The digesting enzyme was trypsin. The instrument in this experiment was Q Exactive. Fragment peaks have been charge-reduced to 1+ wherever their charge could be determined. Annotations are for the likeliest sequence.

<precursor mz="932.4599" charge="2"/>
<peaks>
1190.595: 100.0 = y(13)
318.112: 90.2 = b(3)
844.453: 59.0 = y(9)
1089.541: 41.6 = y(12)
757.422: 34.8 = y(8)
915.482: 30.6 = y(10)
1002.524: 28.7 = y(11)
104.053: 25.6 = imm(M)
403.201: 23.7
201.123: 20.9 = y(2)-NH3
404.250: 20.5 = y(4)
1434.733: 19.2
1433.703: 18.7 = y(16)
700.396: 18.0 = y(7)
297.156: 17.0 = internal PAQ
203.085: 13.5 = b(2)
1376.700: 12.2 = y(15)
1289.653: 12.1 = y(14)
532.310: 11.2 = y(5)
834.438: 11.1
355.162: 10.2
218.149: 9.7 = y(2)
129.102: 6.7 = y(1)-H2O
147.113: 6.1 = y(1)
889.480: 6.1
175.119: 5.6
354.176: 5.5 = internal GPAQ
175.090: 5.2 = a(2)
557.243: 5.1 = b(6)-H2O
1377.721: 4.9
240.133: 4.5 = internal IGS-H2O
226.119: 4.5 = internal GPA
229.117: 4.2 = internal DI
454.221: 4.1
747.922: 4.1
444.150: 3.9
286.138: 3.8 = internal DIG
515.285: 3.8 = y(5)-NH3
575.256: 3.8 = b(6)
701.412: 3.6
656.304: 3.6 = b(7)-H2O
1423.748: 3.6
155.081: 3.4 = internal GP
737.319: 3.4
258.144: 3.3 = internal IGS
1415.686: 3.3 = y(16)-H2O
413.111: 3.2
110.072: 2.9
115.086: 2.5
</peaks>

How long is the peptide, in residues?
20 residues.

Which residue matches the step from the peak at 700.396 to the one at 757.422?
The residue mass of glycine (G) is 57.021, which matches the gap of 57.026.

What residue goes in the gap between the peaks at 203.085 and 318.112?
The peaks are 115.027 apart, matching aspartate (D) with residue mass 115.027.

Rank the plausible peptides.
#1 MADIGSVTSSASGPAQSVAK, firm, 99%

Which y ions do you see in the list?
y1, y2, y4, y5, y7, y8, y9, y10, y11, y12, y13, y14, y15 and y16.

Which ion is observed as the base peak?
That's y(13) at m/z 1190.595, in other words the last 13 residues (TSSASGPAQSVAK), charge 1+.

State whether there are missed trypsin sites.
None were missed.